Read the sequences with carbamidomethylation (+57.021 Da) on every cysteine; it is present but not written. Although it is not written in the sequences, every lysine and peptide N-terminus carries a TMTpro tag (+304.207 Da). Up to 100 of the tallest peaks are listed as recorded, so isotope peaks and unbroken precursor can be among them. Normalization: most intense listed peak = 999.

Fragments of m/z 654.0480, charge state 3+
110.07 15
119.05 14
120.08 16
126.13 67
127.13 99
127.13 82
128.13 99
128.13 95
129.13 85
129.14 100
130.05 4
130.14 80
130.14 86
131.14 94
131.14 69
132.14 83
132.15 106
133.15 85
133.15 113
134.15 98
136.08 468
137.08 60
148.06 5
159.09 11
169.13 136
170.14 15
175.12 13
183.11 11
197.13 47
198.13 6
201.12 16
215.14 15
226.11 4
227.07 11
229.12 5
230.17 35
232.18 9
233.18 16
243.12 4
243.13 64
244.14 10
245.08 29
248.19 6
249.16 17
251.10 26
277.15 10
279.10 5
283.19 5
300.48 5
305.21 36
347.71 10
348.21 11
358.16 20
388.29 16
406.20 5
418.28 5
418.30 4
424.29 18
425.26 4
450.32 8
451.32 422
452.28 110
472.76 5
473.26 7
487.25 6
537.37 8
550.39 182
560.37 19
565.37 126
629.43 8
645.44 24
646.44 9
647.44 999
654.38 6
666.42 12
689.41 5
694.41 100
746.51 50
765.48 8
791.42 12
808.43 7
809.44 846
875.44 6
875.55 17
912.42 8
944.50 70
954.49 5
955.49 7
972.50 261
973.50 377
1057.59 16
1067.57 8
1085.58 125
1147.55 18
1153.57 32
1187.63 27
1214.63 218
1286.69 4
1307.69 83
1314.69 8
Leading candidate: FIEDYLEVPVK
Assignment confidence: almost certain, 99%
Precursor error: +0.4 ppm
Explained intensity: 87%
Bonds covered: 10 of 10
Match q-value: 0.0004
Organism: Python bivittatus
Residues whose order the peaks leave open: none
Peak labels:
mz,ion
120.08,immonium F
126.13,reporter
127.13,reporter
127.13,reporter
128.13,reporter
128.13,reporter
129.13,reporter
129.14,reporter
130.14,reporter
130.14,reporter
131.14,reporter
131.14,reporter
132.14,reporter
132.15,reporter
133.15,reporter
133.15,reporter
134.15,reporter
136.08,immonium Y
137.08,immonium Y 13C
169.13,VP-CO internal
170.14,VP-CO internal 13C
197.13,VP internal
198.13,VP internal 13C
201.12,EV-CO internal
215.14,IE-CO internal
227.07,ED-H2O internal
229.12,EV internal
243.13,IE internal
244.14,IE internal 13C
245.08,ED internal
249.16,YL-CO internal
251.10,DY-CO internal
277.15,YL internal
279.10,DY internal
305.21,intact tag
358.16,IED internal
406.20,YLE internal
424.29,a1+
451.32,y1+
452.28,b1+
537.37,a2+
550.39,y2+
565.37,b2+
629.43,y3-H2O+
647.44,y3+
666.42,a3+
694.41,b3+
746.51,y4+
791.42,b4-H2O+
809.44,b4+
875.55,y5+
944.50,a5+
954.49,b5-H2O+
972.50,b5+
1057.59,a6+
1067.57,b6-H2O+
1085.58,b6+
1214.63,b7+

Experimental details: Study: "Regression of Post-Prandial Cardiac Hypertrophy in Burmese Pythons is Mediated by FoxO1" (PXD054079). The biological material was derived from Python bivittatus. Ventricle lysed in SDS buffer, reduced/alkylated, SP3 digestion with Lys-C/trypsin, TMTpro 16-plex labelling, high-pH reversed-phase fractionation into 12 fractions, nano C18 LC on Q Exactive HF-X, HCD MS2 data-dependent top-15. Sample details: material: heart ventricle tissue; mixed: pooled feeding timepoints (TMT multiplex). Digest: trypsin. Acquisition instrument: Q Exactive HF-X. Multiply charged fragments may be listed at their singly charged m/z, since the data were charge-deconvoluted.